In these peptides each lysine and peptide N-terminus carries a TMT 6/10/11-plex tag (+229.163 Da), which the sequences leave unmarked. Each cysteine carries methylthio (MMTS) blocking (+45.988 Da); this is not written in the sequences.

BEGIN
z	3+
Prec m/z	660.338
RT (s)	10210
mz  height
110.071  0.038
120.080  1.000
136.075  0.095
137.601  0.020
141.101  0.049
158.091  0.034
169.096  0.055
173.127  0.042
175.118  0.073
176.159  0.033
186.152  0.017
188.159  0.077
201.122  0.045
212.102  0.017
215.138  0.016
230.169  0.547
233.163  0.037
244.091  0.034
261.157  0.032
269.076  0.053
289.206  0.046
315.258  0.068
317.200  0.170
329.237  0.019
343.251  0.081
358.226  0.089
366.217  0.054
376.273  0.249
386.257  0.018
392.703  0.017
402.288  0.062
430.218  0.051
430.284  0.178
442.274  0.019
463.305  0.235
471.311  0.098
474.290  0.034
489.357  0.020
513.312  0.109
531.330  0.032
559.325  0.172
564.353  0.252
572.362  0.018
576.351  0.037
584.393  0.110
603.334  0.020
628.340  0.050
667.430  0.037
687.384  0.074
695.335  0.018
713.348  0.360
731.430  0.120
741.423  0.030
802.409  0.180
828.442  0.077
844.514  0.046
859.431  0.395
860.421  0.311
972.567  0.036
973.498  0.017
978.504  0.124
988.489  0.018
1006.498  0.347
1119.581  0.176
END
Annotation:
y1 +K	376.273
y2 +S	463.305
y3 +T	564.353
y4 +C	713.348
y5 +F	860.421
y6 +L	973.498
b1 +S	317.200
b2 +L	430.284
b3 +E	559.325
b4 +Q	687.384
b5 +D	802.409
b6 +G	859.431
b7 +F	1006.498
b8 +L	1119.581
y4-H2O	695.335
b7-H2O	988.489
a1	289.206
a2	402.288
a3	531.330
a7	978.504
int(FL-CO)	233.163
int(QD)	244.091
int(FL)	261.157
imm F	120.080
tag ion	230.169
Potential peptides:
* SLEQDGFLFCTSK: very strong
Calculated mass: 1977.9946 Da
Protein: Sp110 nuclear body protein (Sp110, Q3KRF1)
Position in protein: 458-470
Organism: Rattus norvegicus
Observed mass: 1977.992 Da
Residues the ladder does not order: none
Probably co-isolated: QLLM[Oxidation]LQSLE (2+, m/z 660.38): b2 471.311, b3 584.393, b4 731.430, b5 844.514, b6 972.567

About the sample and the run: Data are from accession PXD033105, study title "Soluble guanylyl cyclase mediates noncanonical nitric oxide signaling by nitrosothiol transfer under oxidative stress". The study covers Mus musculus and Rattus norvegicus. Proteins were subjected to digestion with trypsin. Instrument used: Q Exactive HF.